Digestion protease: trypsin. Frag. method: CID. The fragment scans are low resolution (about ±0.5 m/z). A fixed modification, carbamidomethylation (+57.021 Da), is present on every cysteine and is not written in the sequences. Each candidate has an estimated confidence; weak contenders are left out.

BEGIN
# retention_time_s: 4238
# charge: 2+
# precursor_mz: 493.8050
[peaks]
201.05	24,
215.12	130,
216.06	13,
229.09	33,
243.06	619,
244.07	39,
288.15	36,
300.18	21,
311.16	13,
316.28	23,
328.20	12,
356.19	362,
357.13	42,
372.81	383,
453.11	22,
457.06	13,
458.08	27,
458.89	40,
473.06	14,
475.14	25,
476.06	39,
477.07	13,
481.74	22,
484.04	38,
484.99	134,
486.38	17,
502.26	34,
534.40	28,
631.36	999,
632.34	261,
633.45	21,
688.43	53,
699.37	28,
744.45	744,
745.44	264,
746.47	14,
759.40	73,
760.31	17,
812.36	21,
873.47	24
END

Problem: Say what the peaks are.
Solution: 215.12 -> a2 | 243.06 -> b2 | 288.15 -> y2 | 316.28 -> y5++ | 328.20 -> a3 | 356.19 -> b3 | 357.13 -> b3 isotope | 372.81 -> y6++ | 453.11 -> b4 | 484.99 -> p-H2O++ | 534.40 -> y4 | 631.36 -> y5 | 632.34 -> y5 isotope | 699.37 -> b6 | 744.45 -> y6 | 745.44 -> y6 isotope | 812.36 -> b7 | 873.47 -> y7

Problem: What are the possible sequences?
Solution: LELPFVLR (almost certain)